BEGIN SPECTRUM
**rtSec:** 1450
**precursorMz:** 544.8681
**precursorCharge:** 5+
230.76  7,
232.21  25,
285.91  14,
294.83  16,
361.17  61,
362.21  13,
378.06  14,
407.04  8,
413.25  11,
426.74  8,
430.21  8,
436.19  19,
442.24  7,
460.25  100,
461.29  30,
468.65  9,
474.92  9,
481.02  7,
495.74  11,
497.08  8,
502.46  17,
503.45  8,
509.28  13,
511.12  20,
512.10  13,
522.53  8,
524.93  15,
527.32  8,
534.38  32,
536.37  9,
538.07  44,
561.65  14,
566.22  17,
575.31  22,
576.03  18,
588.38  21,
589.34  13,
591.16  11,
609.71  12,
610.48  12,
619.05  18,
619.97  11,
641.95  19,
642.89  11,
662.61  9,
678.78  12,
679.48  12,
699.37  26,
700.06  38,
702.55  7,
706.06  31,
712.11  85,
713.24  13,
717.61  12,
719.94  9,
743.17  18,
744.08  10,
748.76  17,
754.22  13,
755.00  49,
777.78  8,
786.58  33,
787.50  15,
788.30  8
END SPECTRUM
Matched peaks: 232.21 y2 +GR | 361.17 y3 +E | 460.25 y4 +V | 230.76 y4(2+) | 588.38 y5 +Q | 534.38 y10(2+) | 641.95 y12(2+) +SQ | 699.37 y13(2+) +D | 743.17 y14(2+) +S | 786.58 y15(2+) +S | 575.31 b10(2+) | 619.05 b11(2+) +S | 662.61 b12(2+) +S | 719.94 b13(2+) +D | 712.11 b20(3+) | 442.24 y4-18 | 362.21 y3 M+1 | 461.29 y4 M+1
Peptide call: DRPRQPSPSQSSDSQVHSGVQVEGR, 99%
Modifications: none; Chemical formula: C109H178N40O42; Error: +0.7 ppm; Share of listed intensity explained: 45%; Cleavages seen: 9 of 24; Precursor neutral mass: 2719.304 Da; Order taken from the database: D1-Q10, S14-Q15, V16-V20, G24-R25

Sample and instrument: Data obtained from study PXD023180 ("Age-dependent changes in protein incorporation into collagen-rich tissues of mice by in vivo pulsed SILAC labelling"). The material is from Mus musculus. Bone/cartilage: DTT/IAA, 4 M GuHCl, trypsin; plasma and cryomilled skin: urea/SDS extraction, methanol/chloroform precipitation, trypsin; C18 SPE. Nano-LC (50 cm EASY-Spray, 60 min gradient) on Orbitrap Fusion Lumos or Q Exactive HF. Experimental condition: treatment: pulsed SILAC heavy lysine diet. Enzymatic digestion was performed using trypsin. Ion dissociation was performed by CID. The fragment scans are low resolution (about ±0.5 m/z).